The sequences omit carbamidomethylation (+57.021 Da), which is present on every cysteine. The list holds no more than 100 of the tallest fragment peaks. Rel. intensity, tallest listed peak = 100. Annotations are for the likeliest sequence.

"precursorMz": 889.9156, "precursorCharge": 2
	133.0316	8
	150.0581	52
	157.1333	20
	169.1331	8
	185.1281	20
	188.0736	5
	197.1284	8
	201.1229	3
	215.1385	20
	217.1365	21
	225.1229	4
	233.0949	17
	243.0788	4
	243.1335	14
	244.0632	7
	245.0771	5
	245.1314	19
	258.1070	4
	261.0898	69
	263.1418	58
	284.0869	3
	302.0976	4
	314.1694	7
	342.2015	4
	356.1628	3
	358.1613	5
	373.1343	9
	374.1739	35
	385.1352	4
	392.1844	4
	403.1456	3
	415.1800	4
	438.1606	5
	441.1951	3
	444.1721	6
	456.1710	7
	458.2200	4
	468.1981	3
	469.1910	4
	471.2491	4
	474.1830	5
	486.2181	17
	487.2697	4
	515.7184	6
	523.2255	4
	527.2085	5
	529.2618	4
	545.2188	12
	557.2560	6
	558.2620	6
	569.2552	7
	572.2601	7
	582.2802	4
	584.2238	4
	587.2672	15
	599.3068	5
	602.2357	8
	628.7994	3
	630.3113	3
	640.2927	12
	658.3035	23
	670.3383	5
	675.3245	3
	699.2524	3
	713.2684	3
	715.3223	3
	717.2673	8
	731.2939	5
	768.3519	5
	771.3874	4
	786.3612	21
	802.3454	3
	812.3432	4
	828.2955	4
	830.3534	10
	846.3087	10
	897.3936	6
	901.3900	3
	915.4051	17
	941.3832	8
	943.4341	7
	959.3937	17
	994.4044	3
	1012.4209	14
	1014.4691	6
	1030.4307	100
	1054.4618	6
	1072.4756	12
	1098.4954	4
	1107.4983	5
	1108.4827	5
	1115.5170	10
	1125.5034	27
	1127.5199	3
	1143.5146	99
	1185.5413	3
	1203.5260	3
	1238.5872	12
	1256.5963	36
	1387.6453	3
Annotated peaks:
- 150.0581: y1
- 263.1418: y2
- 392.1844: y3
- 523.2255: y4
- 185.1281: b2
- 314.1694: b3
- 486.2181: b5
- 587.2672: b6
- 658.3035: b7
- 786.3612: b8
- 915.4051: b9
- 1030.4307: b10
- 1143.5146: b11
- 1256.5963: b12
- 1387.6453: b13
- 245.1314: y2-H2O
- 374.1739: y3-H2O
- 569.2552: b6-H2O
- 640.2927: b7-H2O
- 768.3519: b8-H2O
- 897.3936: b9-H2O
- 1012.4209: b10-H2O
- 1125.5034: b11-H2O
- 1238.5872: b12-H2O
- 157.1333: a2
- 630.3113: a7
- 1115.5170: a11
- 215.1385: LE-CO internal
- 225.1229: LE-H2O internal
- 233.0949: ME-CO internal
- 243.0788: ME-H2O internal
- 243.1335: LE internal
- 245.0771: ED internal
- 258.1070: QE internal
- 261.0898: ME internal
- 284.0869: EGD-H2O internal
- 302.0976: EGD internal
- 342.2015: DII internal
- 358.1613: EDI internal
- 373.1343: QED internal
- 403.1456: EGDT internal
- 415.1800: LEGD internal
- 444.1721: AQED internal
Call: ALEGDTAQEDIIMELM
Confidence: confident, 99%
Next best: n/a
Modified residues: none
Elemental formula: C74H123N17O29S2
Bonds covered: 13 of 15
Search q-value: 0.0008
From protein: Elongation factor Tu (tuf, P72483)
Observed mass: 1777.817 Da
Peptide ends: one end was not made by the enzyme
Order not fixed by the main ion series: A1-L2, G4-D5

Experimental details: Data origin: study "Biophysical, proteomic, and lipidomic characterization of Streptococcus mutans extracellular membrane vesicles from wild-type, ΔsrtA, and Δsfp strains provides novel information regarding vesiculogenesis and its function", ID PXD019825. In terms of species, the sample is from Streptococcus mutans serotype C. Recorded for this sample: material: cytoplasmic membrane; medium: Terleckyj defined medium; genotype: sfp deletion. Cleavage enzyme: trypsin. The instrument was Q Exactive HF.